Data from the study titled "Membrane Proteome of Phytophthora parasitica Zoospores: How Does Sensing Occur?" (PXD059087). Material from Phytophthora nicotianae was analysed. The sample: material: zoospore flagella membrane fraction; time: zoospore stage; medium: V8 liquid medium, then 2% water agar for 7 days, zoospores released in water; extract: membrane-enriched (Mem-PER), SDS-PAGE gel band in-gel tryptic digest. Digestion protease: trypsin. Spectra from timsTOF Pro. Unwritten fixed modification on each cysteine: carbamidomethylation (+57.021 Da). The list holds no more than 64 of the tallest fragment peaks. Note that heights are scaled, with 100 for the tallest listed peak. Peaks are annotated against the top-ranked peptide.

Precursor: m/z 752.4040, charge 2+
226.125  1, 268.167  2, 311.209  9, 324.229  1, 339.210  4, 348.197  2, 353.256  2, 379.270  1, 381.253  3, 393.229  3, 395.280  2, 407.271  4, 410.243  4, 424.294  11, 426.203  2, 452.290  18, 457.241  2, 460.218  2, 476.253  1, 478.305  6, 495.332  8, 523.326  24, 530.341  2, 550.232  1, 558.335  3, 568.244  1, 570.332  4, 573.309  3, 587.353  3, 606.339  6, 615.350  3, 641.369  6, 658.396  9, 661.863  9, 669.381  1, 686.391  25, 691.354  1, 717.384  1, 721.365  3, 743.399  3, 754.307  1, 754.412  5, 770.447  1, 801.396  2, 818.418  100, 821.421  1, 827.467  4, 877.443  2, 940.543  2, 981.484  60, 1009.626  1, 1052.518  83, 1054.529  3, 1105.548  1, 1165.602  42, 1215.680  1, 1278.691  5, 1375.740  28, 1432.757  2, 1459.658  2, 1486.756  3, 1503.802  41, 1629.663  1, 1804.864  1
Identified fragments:
mz,ion
393.23,y3 +FAR
606.34,y5 +NV
721.37,y6 +D
818.42,y7 +P
981.48,y8 +Y
1052.52,y9 +A
1165.60,y10 +L
1278.69,y11 +I
1375.74,y12 +P
1432.76,y13 +G
452.29,b5
523.33,b6 +A
686.39,b7 +Y
801.40,y7-17
424.29,a5
495.33,a6
658.40,a7
743.40,parent-18^2
1503.80,parent
268.17,internal GPI
324.23,internal PIL
381.25,internal GPIL
426.20,internal PDNV
558.34,internal PILAY
Call: AGPILAYPDNVFAR (secure, 99%)
Mods: none
Calculated monoisotopic mass: 1502.7882 Da
Precursor mass error: +3.5 ppm
Explained intensity: 82%
Backbone bonds with an ion: 10 of 13
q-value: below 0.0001
Protein match: Pyrroline-5-carboxylate reductase catalytic N-terminal domain-containing protein (AM587_10017058, A0A0W8D2X9)
Species: Phytophthora nicotianae
Residues the ladder does not order: N10-V11, F12-R14